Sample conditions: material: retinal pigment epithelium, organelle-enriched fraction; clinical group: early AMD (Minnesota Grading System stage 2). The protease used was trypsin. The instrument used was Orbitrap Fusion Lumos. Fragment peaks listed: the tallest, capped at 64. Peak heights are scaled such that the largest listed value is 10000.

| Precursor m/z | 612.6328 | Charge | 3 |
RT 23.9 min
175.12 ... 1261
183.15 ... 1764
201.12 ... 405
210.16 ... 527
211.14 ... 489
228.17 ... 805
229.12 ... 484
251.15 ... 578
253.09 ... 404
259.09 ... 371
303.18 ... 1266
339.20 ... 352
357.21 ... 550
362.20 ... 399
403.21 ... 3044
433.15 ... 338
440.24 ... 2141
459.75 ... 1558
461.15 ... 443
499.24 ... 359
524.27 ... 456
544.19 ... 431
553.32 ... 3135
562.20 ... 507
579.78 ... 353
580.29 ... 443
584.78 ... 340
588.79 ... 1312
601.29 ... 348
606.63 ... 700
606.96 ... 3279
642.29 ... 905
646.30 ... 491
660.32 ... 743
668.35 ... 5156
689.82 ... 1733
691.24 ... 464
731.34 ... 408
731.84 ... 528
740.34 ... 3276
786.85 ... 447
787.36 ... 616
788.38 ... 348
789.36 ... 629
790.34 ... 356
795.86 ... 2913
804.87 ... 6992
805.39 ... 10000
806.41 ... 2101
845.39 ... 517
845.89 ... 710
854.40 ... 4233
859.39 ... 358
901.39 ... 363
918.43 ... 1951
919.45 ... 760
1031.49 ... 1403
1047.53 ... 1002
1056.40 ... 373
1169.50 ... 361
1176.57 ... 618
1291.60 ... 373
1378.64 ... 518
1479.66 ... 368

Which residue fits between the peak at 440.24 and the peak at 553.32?
Difference 113.08, in line with leucine or isoleucine (L/I) (residue mass 113.08).

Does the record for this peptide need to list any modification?
No modifications to list.

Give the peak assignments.
y1: 175.12
y2: 303.18
y3: 440.24
y4: 553.32
y5: 668.35
y6^2+: 403.21
y7^2+: 459.75
y8: 1047.53
y8^2+: 524.27
y9: 1176.57
y9^2+: 588.79
y10: 1291.60
y10^2+: 646.30
y11: 1378.64
y11^2+: 689.82
y12^2+: 740.34
y13^2+: 804.87
y14^2+: 854.40
b2: 228.17
b3: 357.21
b6: 660.32
b7: 789.36
b9: 1031.49
b10^2+: 584.78
b11^2+: 642.29
y6-17: 788.38
y9-18^2+: 579.78
y12-18^2+: 731.34
y12-17^2+: 731.84
y13-18^2+: 795.86
y14-18^2+: 845.39
y14-17^2+: 845.89
b2-18: 210.16
b2-17: 211.14
b3-18: 339.20
parent-18^3+: 606.63
parent-17^3+: 606.96
int VE-28: 201.12
int VE: 229.12
int IH: 251.15
int HD: 253.09
int EE: 259.09
int ETSD: 433.15
int SDEE: 461.15
y9-18^2+ isotope: 580.29

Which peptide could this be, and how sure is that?
KVETSDEEIHDLHQR (confidence 0.99)

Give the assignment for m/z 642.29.
That peak, m/z 642.29, is b11^2+: the first 11 residues (KVETSDEEIHD), charge 2+.

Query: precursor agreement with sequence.
Computed m/z 612.6343, giving -2.4 ppm error.